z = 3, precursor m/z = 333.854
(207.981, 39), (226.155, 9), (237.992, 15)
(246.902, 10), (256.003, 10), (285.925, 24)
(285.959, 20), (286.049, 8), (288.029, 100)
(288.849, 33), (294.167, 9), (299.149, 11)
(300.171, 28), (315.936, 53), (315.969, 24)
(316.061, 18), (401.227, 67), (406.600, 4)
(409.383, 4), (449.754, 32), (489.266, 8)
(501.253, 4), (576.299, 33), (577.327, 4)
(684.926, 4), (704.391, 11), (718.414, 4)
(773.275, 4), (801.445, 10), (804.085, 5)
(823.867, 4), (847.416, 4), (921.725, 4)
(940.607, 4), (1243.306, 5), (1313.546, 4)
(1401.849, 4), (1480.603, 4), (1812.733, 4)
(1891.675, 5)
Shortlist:
1. TPPKSPSSAK (secure)
Calculated mass: 998.5397 Da
Explained intensity: 29%
Bond coverage: 5 of 9
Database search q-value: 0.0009
Organism: Homo sapiens
Observed mass: 998.540 Da
Annotation:
(207.981, 39) "n/a", (226.155, 9) "n/a", (237.992, 15) "n/a"
(246.902, 10) "n/a", (256.003, 10) "n/a", (285.925, 24) "n/a"
(285.959, 20) "n/a", (286.049, 8) "n/a", (288.029, 100) "n/a"
(288.849, 33) "n/a", (294.167, 9) "n/a", (299.149, 11) "n/a"
(300.171, 28) "y9+++", (315.936, 53) "n/a", (315.969, 24) "n/a"
(316.061, 18) "n/a", (401.227, 67) "y8++", (406.600, 4) "n/a"
(409.383, 4) "n/a", (449.754, 32) "y9++", (489.266, 8) "y5"
(501.253, 4) "n/a", (576.299, 33) "y6", (577.327, 4) "n/a"
(684.926, 4) "n/a", (704.391, 11) "y7", (718.414, 4) "n/a"
(773.275, 4) "n/a", (801.445, 10) "y8", (804.085, 5) "n/a"
(823.867, 4) "n/a", (847.416, 4) "n/a", (921.725, 4) "n/a"
(940.607, 4) "n/a", (1243.306, 5) "n/a", (1313.546, 4) "n/a"
(1401.849, 4) "n/a", (1480.603, 4) "n/a", (1812.733, 4) "n/a"
(1891.675, 5) "n/a"

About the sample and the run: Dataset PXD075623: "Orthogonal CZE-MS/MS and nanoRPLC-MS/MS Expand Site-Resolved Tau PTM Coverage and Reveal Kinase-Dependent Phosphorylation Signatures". The sample under study is from Homo sapiens. The sample: material: recombinant tau protein; treatment: GSK3β in vitro phosphorylation; tau isoform: 2N4R. enzyme=trypsin. These are HCD spectra acquired on Orbitrap Exploris 480.